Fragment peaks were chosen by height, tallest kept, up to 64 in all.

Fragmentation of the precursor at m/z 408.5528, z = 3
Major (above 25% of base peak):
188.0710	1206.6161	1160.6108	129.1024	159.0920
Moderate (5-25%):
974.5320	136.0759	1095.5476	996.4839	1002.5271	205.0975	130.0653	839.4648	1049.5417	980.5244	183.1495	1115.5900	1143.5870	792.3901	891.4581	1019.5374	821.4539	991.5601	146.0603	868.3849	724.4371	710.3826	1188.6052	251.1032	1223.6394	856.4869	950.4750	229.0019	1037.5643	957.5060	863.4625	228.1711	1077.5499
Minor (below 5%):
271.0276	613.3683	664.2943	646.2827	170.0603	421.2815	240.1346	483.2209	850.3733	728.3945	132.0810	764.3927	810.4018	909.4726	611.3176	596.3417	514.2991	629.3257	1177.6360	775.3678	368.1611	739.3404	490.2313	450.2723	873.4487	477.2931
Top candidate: KVKEQKDYW, 0.99
Modified residues: none; Chemical formula: C57H86N14O16; Monoisotopic mass: 1222.6346 Da; Error: +1.6 ppm; Share of listed intensity explained: 28%; Stretches of unproven order: K6-D7
Assigned peaks:
136.0759 immonium Y
159.0920 immonium W
205.0975 y1
228.1711 b2
368.1611 y2
490.2313 y7-17^2+
514.2991 int. KEQK
596.3417 b5-17
613.3683 b5
724.4371 b6-17
739.3404 y5
839.4648 b7-17
850.3733 y6-18
856.4869 b7
868.3849 y6
996.4839 y7
1002.5271 b8-17
1095.5476 y8
1223.6394 prec

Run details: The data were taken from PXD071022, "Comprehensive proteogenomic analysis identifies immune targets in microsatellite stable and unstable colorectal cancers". The specimen is from Homo sapiens. Sample details: material: primary tumor tissue (colon); clinical group: colorectal adenocarcinoma; extract: HLA class I peptides (W6/32 immunoprecipitation). No digest: the peptides were measured without adding a protease. Mass spectrometer used: Orbitrap Ascend.